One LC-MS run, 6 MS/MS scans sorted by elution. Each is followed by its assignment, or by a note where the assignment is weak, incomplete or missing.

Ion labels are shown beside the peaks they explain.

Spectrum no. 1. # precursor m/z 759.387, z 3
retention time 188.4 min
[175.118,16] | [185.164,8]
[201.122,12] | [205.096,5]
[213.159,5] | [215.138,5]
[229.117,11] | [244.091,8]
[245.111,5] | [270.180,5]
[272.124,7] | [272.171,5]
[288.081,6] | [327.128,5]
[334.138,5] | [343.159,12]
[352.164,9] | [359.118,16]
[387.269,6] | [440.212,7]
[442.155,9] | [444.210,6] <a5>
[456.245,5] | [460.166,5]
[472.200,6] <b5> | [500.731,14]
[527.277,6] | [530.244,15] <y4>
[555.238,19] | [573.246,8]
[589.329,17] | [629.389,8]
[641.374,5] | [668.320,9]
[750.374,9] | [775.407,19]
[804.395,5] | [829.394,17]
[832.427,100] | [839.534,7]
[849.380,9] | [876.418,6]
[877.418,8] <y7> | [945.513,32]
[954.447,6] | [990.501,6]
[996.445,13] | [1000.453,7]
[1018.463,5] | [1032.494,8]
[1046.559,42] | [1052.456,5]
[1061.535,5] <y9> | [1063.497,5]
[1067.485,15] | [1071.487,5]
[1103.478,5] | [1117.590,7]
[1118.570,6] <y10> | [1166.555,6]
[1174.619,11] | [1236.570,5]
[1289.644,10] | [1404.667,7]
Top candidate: DAVDAARNLTQGLAVTFDHMK as its M+3 isotope [65%]

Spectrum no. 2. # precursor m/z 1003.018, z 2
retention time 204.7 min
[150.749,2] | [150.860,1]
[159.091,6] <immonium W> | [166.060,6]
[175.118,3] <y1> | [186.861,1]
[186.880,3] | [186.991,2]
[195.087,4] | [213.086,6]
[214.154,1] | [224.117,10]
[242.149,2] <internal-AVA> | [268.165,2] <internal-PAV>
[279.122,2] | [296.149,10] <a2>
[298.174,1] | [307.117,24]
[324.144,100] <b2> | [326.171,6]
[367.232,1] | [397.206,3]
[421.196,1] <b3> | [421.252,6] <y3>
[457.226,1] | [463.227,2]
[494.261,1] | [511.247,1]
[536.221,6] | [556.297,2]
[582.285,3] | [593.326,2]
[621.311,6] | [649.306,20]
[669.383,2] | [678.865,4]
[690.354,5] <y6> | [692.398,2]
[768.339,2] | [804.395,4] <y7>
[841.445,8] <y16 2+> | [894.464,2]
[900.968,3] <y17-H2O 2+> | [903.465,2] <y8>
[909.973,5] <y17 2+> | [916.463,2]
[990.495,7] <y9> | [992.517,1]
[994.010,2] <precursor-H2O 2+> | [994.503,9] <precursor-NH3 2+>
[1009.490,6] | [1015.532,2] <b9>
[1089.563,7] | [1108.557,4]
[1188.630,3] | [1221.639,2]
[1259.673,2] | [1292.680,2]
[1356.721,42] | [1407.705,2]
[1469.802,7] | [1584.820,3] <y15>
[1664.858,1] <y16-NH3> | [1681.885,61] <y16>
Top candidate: WHPE(+14.02)IPAVASVNPGDVFR [55%] / WHPE(+14.02)IPAAVSVNPGDVFR [25%]
The peaks leave doubt about the order of one residue pair.

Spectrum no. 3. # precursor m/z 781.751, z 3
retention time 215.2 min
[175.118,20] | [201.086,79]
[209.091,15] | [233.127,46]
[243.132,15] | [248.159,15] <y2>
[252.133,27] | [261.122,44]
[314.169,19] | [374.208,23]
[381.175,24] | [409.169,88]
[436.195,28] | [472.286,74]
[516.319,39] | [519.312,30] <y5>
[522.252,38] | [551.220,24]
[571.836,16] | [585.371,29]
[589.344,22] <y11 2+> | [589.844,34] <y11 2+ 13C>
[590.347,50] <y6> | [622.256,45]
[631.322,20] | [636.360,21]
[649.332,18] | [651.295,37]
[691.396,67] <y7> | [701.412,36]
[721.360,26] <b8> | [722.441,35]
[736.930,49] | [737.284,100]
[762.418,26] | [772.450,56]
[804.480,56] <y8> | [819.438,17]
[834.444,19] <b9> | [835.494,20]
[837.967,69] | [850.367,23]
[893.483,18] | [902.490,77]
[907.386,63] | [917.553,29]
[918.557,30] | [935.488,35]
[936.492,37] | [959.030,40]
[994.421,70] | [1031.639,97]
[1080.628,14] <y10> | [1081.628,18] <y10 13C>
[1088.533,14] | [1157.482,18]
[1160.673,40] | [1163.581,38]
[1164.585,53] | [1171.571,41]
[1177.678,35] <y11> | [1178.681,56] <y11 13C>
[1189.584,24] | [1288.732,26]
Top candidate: GGIDGAHILSPM(+15.99)PYLLTAGTITK as its M+1 isotope [90%]
Calculated mass: 2341.2352 Da
Residues whose order the peaks leave open: G1-I8, S10-M12, Y14-L15, G19-I21, T22-K23

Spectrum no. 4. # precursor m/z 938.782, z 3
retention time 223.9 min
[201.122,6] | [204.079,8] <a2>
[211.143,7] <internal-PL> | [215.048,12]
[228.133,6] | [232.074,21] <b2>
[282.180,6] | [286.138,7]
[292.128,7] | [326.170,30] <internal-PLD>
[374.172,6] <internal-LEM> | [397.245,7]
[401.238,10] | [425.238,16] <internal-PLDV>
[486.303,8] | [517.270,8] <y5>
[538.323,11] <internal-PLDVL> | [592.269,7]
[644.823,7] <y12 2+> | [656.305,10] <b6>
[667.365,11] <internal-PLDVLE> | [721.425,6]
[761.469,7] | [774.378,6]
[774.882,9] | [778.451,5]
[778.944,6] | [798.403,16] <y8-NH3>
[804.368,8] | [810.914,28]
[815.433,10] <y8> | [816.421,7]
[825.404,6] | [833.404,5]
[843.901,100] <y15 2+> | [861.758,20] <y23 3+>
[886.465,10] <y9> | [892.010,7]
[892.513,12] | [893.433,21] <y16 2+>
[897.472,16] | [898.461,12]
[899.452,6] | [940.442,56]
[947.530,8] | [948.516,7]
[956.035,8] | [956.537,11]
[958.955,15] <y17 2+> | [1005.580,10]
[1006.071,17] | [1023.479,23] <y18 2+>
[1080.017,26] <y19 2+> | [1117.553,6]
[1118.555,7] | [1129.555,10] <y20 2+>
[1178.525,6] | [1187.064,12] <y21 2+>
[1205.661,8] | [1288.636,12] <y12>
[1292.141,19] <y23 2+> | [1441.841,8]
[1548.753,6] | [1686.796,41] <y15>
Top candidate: AC(+57.02)PLDVLEMVPWDGC(+57.02)K(+57.02)AGQIASSPR [75%]

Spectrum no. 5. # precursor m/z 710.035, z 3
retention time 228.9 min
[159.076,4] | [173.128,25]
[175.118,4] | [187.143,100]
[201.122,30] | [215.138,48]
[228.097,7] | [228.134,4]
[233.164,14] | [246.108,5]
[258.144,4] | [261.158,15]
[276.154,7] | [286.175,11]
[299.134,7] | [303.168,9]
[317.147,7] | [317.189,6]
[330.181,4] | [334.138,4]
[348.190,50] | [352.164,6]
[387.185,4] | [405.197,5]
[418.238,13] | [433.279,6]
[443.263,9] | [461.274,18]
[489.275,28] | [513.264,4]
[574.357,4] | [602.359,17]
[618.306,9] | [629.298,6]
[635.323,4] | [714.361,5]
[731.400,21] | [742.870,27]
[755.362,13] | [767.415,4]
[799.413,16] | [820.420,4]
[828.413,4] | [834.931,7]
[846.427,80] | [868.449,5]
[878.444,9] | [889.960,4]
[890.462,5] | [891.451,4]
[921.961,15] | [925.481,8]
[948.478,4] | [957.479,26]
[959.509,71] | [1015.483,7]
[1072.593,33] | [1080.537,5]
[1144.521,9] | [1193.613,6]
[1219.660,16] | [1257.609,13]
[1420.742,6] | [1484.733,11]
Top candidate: unidentified

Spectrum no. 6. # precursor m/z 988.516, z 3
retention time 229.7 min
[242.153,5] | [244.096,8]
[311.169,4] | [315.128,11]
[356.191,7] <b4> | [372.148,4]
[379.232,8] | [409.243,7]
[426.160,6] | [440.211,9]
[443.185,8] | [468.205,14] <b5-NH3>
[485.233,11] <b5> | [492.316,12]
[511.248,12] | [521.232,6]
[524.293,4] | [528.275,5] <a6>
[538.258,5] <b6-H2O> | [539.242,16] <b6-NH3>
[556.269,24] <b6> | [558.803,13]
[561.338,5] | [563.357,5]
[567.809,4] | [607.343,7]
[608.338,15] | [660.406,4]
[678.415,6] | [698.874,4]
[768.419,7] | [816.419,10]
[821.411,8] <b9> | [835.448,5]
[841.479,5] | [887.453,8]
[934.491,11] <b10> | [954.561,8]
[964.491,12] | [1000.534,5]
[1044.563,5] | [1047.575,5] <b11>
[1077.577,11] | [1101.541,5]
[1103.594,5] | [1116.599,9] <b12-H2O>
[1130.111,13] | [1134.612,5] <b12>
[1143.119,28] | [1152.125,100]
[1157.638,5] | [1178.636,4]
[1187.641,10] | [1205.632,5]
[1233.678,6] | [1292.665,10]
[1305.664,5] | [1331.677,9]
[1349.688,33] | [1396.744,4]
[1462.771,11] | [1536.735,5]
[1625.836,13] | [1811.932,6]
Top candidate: LGANEAPPAIISMYLGSQ(+0.98)LEDVFRQIK as its M+2 isotope [50%] / LGANEAPPAIISMYLGSQLEDVFRQ(+0.98)IK as its M+2 isotope [25%] / LGANEAPPAIISMYLGSQLEDVFRQIK as its M+3 isotope [10%]
Either deamidation, or the instrument picked a heavier isotope.

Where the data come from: Recorded for this sample: organism: Synechococcus; treatment: cyanophage infection. Protease: trypsin. Measured on Q Exactive (HCD).